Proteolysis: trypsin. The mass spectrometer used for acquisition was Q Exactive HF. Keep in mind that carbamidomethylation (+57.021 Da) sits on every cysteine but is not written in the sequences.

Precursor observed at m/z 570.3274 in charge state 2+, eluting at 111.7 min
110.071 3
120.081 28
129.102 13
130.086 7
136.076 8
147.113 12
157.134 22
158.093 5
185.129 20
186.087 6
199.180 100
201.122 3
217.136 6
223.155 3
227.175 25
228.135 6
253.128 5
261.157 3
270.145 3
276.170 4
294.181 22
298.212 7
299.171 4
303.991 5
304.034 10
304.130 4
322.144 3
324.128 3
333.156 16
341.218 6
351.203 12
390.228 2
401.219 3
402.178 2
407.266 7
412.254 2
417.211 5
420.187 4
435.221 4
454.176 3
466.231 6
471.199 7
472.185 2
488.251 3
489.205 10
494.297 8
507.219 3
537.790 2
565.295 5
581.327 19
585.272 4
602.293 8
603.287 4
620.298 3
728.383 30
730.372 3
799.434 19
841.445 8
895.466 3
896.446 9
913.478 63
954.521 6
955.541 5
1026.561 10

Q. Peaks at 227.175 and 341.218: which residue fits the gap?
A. The two peaks differ by 114.043; this matches asparagine (N), residue mass 114.043.

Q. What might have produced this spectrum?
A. IINAFSSIFK (high)

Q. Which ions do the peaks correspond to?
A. imm(F) at 120.081, y1-H2O at 129.102, y1-NH3 at 130.086, y1 at 147.113, internal NA-CO at 158.093, internal NA at 186.087, a2 at 199.180, internal SI at 201.122, b2 at 227.175, internal IN at 228.135, y2-H2O at 276.170, y2 at 294.181, internal INA at 299.171, internal NAF at 333.156, b3 at 341.218, y3 at 407.266, b4 at 412.254, internal NAFS at 420.187, internal FSSI at 435.221, y4 at 494.297, y5 at 581.327, y7 at 799.434, y8-H2O at 895.466, y8-NH3 at 896.446, y8 at 913.478, y9 at 1026.561

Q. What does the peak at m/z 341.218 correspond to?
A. m/z 341.218 is b3: the first 3 residues (IIN), charge 1+.